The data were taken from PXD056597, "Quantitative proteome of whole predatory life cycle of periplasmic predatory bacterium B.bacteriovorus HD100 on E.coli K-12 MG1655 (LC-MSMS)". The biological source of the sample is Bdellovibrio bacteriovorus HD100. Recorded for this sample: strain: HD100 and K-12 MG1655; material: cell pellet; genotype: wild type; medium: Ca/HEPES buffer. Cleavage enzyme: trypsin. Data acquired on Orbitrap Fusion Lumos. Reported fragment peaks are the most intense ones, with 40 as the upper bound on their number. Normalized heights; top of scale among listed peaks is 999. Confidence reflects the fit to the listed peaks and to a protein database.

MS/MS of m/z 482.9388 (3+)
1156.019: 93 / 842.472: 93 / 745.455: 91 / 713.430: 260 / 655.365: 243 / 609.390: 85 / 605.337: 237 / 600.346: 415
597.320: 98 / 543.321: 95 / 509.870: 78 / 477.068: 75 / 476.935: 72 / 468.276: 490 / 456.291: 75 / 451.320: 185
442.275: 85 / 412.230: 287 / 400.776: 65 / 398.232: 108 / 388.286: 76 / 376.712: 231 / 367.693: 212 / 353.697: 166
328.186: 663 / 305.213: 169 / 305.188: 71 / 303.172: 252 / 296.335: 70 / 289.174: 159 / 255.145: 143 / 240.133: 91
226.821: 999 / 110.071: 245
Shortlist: {"[TMTpro]-YHELGSLAPR": "high"}
Chemical formula: C59[13C]7H104N16[15N]2O18 | Calculated mass: 1445.7952 Da | Mass error: -0.4 ppm | Intensity explained: 41% | Backbone bonds with an ion: 6 of 9 | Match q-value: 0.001 | From protein: L-aspartate oxidase (nadB, Q6MIM7) | Location: 281-290 | Order not shown by the fragments: L7-R10
Peak assignments: 456.291 y4+, 543.321 y5+, 600.346 y6+, 713.430 y7+, 842.472 y8+, 468.276 b1+, 605.337 b2+, 303.172 b2++, 367.693 b3++, 255.145 y2-NH3+, 476.935 precursor-H2O+++, 110.071 H immonium, 305.213 tag ion